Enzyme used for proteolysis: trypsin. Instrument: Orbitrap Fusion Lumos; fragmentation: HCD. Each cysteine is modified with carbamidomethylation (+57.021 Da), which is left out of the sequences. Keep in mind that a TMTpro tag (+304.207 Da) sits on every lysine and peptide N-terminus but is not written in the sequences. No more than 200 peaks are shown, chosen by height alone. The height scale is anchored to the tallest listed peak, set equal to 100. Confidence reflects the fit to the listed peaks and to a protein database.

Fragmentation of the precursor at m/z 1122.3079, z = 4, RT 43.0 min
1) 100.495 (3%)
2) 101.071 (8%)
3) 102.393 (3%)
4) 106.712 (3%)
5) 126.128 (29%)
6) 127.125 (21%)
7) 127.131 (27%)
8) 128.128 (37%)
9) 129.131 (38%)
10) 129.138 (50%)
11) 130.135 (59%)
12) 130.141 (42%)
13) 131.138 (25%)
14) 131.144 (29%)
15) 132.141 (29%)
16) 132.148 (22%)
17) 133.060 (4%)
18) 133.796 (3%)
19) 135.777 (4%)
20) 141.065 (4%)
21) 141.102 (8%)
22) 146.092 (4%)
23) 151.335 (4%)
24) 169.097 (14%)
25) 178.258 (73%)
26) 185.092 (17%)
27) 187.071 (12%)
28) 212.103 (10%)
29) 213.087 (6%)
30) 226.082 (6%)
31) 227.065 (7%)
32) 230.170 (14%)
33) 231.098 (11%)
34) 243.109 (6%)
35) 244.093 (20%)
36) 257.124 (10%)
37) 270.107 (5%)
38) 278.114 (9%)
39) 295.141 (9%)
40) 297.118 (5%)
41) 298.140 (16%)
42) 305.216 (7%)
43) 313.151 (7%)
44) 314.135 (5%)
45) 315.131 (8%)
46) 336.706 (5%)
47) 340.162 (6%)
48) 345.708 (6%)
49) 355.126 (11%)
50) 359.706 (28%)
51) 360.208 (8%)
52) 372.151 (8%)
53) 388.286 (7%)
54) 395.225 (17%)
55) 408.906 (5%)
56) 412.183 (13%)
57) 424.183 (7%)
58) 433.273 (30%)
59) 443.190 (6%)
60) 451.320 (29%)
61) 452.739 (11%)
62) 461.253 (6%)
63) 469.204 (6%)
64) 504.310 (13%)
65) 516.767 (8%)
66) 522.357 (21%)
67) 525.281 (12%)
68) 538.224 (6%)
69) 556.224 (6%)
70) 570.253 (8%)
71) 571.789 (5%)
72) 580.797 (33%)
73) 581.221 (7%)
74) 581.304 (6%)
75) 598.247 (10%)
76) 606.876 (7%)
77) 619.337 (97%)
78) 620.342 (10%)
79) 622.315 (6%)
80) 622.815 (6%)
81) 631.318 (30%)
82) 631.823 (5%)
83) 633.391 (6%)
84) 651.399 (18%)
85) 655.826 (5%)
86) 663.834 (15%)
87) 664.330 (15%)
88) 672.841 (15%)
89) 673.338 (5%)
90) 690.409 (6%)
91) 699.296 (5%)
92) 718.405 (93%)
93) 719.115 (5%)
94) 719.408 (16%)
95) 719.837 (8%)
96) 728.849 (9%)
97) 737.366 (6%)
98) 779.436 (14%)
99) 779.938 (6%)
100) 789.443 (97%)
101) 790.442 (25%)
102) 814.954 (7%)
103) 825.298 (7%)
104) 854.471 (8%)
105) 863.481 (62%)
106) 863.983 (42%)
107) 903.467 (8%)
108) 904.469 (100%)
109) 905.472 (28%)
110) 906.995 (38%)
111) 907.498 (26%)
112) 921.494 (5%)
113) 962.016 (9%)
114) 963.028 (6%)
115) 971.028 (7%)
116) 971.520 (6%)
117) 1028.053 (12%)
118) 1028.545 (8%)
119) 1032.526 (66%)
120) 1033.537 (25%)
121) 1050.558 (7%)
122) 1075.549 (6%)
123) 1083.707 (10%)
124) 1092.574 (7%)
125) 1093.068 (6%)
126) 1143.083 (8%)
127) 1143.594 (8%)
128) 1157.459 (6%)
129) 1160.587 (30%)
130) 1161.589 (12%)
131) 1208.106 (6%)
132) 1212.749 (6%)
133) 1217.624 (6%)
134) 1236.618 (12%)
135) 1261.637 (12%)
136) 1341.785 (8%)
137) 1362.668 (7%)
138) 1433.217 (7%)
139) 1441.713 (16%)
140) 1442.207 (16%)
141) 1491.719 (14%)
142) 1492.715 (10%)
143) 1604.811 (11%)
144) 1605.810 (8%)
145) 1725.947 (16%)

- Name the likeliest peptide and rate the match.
  QADVADQQTTELPAENGETENQSPASEEEKEAK (0.99)

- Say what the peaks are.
  904.47: b6
789.44: b5
619.34: b3
718.41: b4
1032.53: b7
863.48: y10(2+)
130.14: reporter ion
129.14: reporter ion
130.14: reporter ion
863.98: y10(2+) isotope
129.13: reporter ion
907.00: y11(2+)
128.13: reporter ion
1160.59: b8
433.27: b1
131.14: reporter ion
126.13: reporter ion
451.32: y1
132.14: reporter ion
905.47: b6 isotope
127.13: reporter ion
907.50: y11(2+) isotope
131.14: reporter ion
1033.54: b7 isotope
790.44: b5 isotope
132.15: reporter ion
522.36: y2
127.13: reporter ion
244.09: DQ internal
651.40: y3
185.09: SP internal
719.41: b4 isotope
298.14: PAE internal
1441.71: y21(2+)
1725.95: y10
1442.21: y21(2+) isotope
1491.72: b11
169.10: PA internal
779.44: y8(2+)
412.18: PAEN internal
504.31: b2
1161.59: b8 isotope
1028.05: y13(2+)
1261.64: b9
187.07: AD internal
1604.81: b12
231.10: TE internal
620.34: b3 isotope
598.25: PAENGE internal
257.12: QQ internal
1492.72: b11 isotope
1083.71: y4
295.14: QSP-18 internal
962.02: y12-18(2+)
1341.79: y6
1143.59: y15(2+) isotope
372.15: DQQ internal
1143.08: y15(2+)
854.47: y10-18(2+)
141.10: PA-28 internal
101.07: imm Q
315.13: ADQ internal
1605.81: b12 isotope
971.03: y12(2+)
1092.57: y14(2+)
606.88: y5(2+)
305.22: tag ion
313.15: QSP internal
814.95: y9(2+)
690.41: a4
213.09: TE-18 internal
1093.07: y14(2+) isotope
443.19: ADQQ internal
633.39: y3-18
469.20: PAENG internal
243.11: NQ internal
1212.75: y5
779.94: y8(2+) isotope

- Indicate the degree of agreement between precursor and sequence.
  The theoretical value, m/z 1122.3095, yields a relative error of -1.4 ppm.

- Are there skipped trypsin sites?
  1, after K30.